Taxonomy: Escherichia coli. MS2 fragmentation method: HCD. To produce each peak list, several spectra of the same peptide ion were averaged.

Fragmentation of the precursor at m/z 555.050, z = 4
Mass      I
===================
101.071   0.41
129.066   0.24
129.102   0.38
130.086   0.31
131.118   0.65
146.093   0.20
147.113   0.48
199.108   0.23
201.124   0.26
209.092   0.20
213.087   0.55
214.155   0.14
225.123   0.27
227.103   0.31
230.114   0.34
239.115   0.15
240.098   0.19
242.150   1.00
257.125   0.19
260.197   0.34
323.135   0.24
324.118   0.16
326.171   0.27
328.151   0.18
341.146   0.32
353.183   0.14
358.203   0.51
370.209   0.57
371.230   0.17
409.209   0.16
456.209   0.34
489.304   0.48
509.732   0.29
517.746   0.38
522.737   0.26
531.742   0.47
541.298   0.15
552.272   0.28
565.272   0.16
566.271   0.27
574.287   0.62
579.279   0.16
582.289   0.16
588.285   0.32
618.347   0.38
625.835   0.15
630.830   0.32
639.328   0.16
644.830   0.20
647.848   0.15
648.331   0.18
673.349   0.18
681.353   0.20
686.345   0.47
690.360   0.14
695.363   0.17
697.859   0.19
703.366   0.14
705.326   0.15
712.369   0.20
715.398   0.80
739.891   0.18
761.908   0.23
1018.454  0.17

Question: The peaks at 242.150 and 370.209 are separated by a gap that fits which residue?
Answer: They sit 128.059 apart, and that matches glutamine (Q) (residue mass 128.059).

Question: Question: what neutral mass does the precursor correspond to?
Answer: Neutral mass = 4 × (m/z − 1.00728) = 2216.171 Da.

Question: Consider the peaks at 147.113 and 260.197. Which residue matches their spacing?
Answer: It works out to 113.084, which fits leucine or isoleucine (L/I) (residue mass 113.084).

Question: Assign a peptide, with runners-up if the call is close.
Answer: LQQPDIVETLITLPETQLK, carrying a potassium ion in place of a proton (+37.956 Da) at an undetermined site
Confidence: confident, 99%
Could also be: none close

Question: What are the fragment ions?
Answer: b2 at 242.150 | y6 at 715.398 | b3 at 370.209 | y6++ at 358.203 | y4 at 489.304 | y1 at 147.113 | imm(Q) at 101.071 | y1-H2O at 129.102 | y5 at 618.347 | y2 at 260.197 | PETQ internal at 456.209 | QPD internal at 341.146 | y1-NH3 at 130.086 | b2-NH3 at 225.123 | PDI internal at 326.171 | y13++ at 761.908 | PET internal at 328.151 | y3-NH3 at 371.230 | b5 at 582.289 | y12-H2O++ at 703.366 | b3-NH3 at 353.183 | a2 at 214.155

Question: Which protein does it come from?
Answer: PTS system galactitol-specific EIIA component (gatA, P69828), residues 120 to 138.

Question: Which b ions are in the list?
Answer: b2, b3 and b5.